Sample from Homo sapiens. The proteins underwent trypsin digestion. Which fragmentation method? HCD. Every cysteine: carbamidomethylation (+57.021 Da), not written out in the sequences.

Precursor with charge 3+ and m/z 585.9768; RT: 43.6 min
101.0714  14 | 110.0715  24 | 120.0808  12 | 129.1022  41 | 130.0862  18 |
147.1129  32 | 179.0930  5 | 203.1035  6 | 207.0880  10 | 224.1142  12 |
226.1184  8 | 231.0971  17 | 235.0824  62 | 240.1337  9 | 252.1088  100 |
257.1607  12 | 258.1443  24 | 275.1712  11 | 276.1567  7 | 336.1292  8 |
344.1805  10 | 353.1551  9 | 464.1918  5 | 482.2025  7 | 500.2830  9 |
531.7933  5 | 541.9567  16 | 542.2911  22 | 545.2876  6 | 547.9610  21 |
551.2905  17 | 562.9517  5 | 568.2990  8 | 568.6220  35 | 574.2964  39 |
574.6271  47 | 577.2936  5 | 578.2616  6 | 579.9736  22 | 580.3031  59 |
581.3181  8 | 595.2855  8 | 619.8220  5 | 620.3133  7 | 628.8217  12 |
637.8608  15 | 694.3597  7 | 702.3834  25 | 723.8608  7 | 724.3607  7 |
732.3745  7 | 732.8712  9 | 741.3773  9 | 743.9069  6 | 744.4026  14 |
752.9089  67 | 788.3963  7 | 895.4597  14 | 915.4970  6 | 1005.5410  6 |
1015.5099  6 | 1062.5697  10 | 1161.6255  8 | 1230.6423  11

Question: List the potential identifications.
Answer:
1. NHTEIVFARTSPQQK | 99%

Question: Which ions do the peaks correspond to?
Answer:
101.0714 → imm. Q
110.0715 → imm. H
120.0808 → imm. F
129.1022 → y1-H2O
130.0862 → y1-NH3
147.1129 → y1
203.1035 → internal TE-CO
224.1142 → a2
226.1184 → internal PQ
231.0971 → internal TE
235.0824 → b2-NH3
252.1088 → b2
257.1607 → y2-H2O
258.1443 → y2-NH3
275.1712 → y2
336.1292 → b3-NH3
344.1805 → internal TEI
353.1551 → b3
464.1918 → b4-H2O
482.2025 → b4
500.2830 → y4
531.7933 → y9²⁺
547.9610 → y14³⁺
578.2616 → b5-NH3
579.9736 → precursor-H2O³⁺
580.3031 → precursor-NH3³⁺
581.3181 → y10²⁺
595.2855 → b5
619.8220 → b11-H2O²⁺
620.3133 → b11-NH3²⁺
628.8217 → b11²⁺
637.8608 → y11²⁺
694.3597 → b6
702.3834 → y12²⁺
732.3745 → b13-H2O²⁺
732.8712 → b13-NH3²⁺
741.3773 → b13²⁺
743.9069 → y13-H2O²⁺
744.4026 → y13-NH3²⁺
752.9089 → y13²⁺
915.4970 → y8
1062.5697 → y9
1161.6255 → y10